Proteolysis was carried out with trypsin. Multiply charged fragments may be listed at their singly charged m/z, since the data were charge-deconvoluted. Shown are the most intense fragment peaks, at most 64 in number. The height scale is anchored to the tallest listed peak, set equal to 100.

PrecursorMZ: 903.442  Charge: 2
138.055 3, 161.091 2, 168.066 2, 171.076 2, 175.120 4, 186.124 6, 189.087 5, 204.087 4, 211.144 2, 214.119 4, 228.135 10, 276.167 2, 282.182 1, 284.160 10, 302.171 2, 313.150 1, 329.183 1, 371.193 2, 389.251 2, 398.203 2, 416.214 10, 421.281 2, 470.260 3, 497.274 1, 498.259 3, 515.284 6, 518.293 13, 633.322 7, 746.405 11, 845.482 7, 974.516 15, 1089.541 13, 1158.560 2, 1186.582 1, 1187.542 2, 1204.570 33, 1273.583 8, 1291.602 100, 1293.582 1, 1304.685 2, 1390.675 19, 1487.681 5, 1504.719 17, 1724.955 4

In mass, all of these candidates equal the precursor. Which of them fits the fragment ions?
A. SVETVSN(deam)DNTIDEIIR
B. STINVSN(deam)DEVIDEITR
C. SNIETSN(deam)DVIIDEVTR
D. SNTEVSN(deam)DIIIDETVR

Option B.

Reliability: secure
Identified fragments:
175.12,y1
276.17,y2
389.25,y3
518.29,y4
633.32,y5
746.41,y6
845.48,y7
974.52,y8
1089.54,y9
1204.57,y10
1291.60,y11
1390.68,y12
1504.72,y13
189.09,b2
302.17,b3
416.21,b4
515.28,b5
1187.54,y10-17
1273.58,y11-18
1487.68,y13-17
171.08,b2-18
284.16,b3-18
398.20,b4-18
497.27,b5-18
498.26,b5-17
161.09,a2
186.12,internal NV-28
214.12,internal NV
228.14,internal IN
329.18,internal TIN